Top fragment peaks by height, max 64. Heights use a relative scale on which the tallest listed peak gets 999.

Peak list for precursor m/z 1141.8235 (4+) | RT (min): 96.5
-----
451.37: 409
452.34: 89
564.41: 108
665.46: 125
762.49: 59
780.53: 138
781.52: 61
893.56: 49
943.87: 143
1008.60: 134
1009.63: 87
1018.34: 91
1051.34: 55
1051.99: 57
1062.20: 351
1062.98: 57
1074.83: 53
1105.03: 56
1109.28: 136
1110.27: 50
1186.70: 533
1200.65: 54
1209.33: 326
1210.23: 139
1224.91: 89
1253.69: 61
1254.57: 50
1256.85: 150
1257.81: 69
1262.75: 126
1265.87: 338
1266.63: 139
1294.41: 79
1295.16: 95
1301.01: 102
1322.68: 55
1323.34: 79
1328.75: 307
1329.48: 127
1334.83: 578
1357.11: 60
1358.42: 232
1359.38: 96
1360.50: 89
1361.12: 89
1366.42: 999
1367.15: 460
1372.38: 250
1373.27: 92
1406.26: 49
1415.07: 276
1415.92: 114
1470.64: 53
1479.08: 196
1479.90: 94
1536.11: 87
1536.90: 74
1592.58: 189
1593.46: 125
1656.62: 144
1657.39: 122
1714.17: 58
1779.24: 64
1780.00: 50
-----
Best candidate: (tmtpro)-M(ox)VDEDQEEEEDK(tmtpro)DSILGQIQNLQNMDLDTIK(tmtpro) (0.99)
Chemical formula: C173[13C]21H318N42[15N]6O72S2
Bond coverage: 15 of 30
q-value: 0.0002
From protein: Complexin-4 (CPLX4, Q7Z7G2)
Organism: Homo sapiens
Residues whose order the peaks leave open: M1-D13, S14-I15, G17-Q18, N24-M25
Ion assignments: 451.37 [y1], 564.41 [y2], 665.46 [y3], 762.49 [y4-H2O], 780.53 [y4], 781.52 [y4 iso1], 893.56 [y5], 1008.60 [y6], 1009.63 [y6 iso1], 1018.34 [y15++], 1074.83 [y16++], 1109.28 [b13++], 1209.33 [b15++], 1253.69 [y8], 1254.57 [y8 iso1], 1256.85 [b16-H2O++], 1265.87 [b16++], 1358.42 [b18++], 1415.07 [b19++], 1479.08 [b20++], 1536.11 [b21++], 1592.58 [b22++], 1656.62 [b23++], 1779.24 [b25++]

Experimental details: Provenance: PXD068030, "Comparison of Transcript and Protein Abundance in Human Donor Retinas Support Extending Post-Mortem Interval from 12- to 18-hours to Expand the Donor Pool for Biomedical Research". Material from Homo sapiens was analysed. Sample conditions: material: retina (macular punch inferior to fovea); mixed in multiplex: post-mortem interval 12 h and 18 h, 7 donors; fraction: high pH fraction 27% acetonitrile. Protein digestion was performed with trypsin. Spectra were acquired by CID fragmentation; the instrument was Orbitrap Eclipse. MS2 resolution: low (0.5 m/z tolerance).